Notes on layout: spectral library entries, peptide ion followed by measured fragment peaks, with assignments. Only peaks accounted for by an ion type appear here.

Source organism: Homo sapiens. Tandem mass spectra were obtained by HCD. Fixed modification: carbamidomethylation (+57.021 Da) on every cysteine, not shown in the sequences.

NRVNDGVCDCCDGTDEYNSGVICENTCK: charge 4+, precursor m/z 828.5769
129.103 [17] y1-H2O
133.043 [22] Imm-C(cam)
136.076 [30] Imm-Y
147.113 [11] y1
271.152 [14] b2
276.064 [11] internal-CD
307.144 [19] y2
370.219 [12] b3
406.159 [16] y6++
408.193 [11] y3
462.699 [27] y7++
484.262 [26] b4
515.721 [5] b9++
522.236 [20] y4
599.287 [17] b5
633.260 [5] y5-H2O
651.277 [35] y5
656.309 [24] b6
727.385 [5] a7
733.263 [9] b12++
755.380 [47] b7
793.290 [5] y6-H2O
794.281 [5] y6-NH3
811.307 [99] y6
869.817 [11] b15++
915.404 [12] b8
924.393 [100] y7
934.332 [13] b16++
934.841 [17] b16++ isotope
1030.435 [12] b9
1080.477 [18] y9
1135.907 [12] b20-H2O++
1167.502 [14] y10
1281.547 [5] y11
How sure: almost certain

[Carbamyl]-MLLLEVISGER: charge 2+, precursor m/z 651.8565
147.058 [11] a1
175.118 [13] y1
199.179 [4] internal-LL-CO
201.122 [3] internal-IS
227.174 [4] internal-LL
243.133 [2] internal-LE
260.142 [100] a2
288.136 [49] b2
361.181 [2] y3
373.226 [2] a3
401.221 [23] b3
431.188 [3] y4-NH3
448.214 [9] y4
455.281 [2] internal-LLEV
561.297 [13] y5
660.365 [18] y6
771.394 [2] y7-H2O
789.408 [33] y7
902.491 [39] y8
997.556 [2] y9-H2O
1015.574 [43] y9
1128.663 [4] y10
How sure: almost certain

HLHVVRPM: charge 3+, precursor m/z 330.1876
110.071 [39] Imm-H
194.608 [22] b3++
223.155 [17] a2
233.139 [4] b2-H2O
247.110 [20] y2
251.150 [33] b2
254.159 [4] internal-RP
256.176 [12] internal-VR
355.245 [6] internal-VVR
363.212 [6] b6-NH3++
369.707 [5] y6++
370.198 [97] b3-H2O
386.184 [5] y3-NH3
388.208 [26] b3
403.211 [26] y3
487.278 [4] b4
502.279 [100] y4
601.348 [33] y5
How sure: almost certain

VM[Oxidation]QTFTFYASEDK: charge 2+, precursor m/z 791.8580
101.071 [23] Imm-Q
102.055 [23] Imm-E
120.081 [80] Imm-F
129.102 [100] y1-H2O
130.086 [58] y1-NH3
136.075 [97] Imm-Y
147.113 [68] y1
247.111 [71] b2
262.141 [17] y2
478.214 [23] y4
549.251 [22] y5
712.305 [24] y6
960.427 [71] y8
1107.488 [80] y9
1208.534 [31] y10
1319.564 [24] y11-NH3
1336.623 [44] y11
How sure: almost certain